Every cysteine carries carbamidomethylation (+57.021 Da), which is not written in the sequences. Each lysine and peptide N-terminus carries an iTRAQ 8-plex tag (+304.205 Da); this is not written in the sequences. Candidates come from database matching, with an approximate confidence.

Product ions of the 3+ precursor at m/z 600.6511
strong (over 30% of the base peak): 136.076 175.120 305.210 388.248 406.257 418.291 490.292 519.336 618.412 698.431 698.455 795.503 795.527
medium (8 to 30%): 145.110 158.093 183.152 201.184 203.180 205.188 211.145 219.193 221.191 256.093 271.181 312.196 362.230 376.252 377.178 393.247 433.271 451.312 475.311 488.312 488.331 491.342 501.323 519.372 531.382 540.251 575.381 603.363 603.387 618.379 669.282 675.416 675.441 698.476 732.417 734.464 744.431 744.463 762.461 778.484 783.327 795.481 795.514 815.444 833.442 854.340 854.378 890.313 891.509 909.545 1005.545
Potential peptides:
#1 AGGIETIANEYSDR, 90%
Elemental formula: C69[13C]7H122N21[15N]O28
Backbone bonds with an ion: 11 of 13
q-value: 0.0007
From protein: Heat shock 70 kDa protein 4 (HSPA4, A0ABI7ZTF3)
Taxon: Felis catus
Neutral mass: 1798.931 Da
Labelled peaks:
- 136.076: immonium Y
- 158.093: y1-NH3
- 175.120: y1
- 305.210: cleaved tag
- 376.252: b1
- 377.178: y3
- 433.271: b2
- 490.292: b3
- 540.251: y4
- 575.381: a4
- 603.387: b4
- 669.282: y5
- 732.417: b5
- 783.327: y6
- 815.444: b6-H2O
- 854.378: y7

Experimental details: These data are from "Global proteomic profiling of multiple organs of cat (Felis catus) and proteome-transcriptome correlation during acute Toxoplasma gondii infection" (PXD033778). Species sampled: Felis catus. Conditions of this sample: time: 7 days post-infection. Proteins were subjected to digestion with trypsin. Acquisition was done on TripleTOF 5600.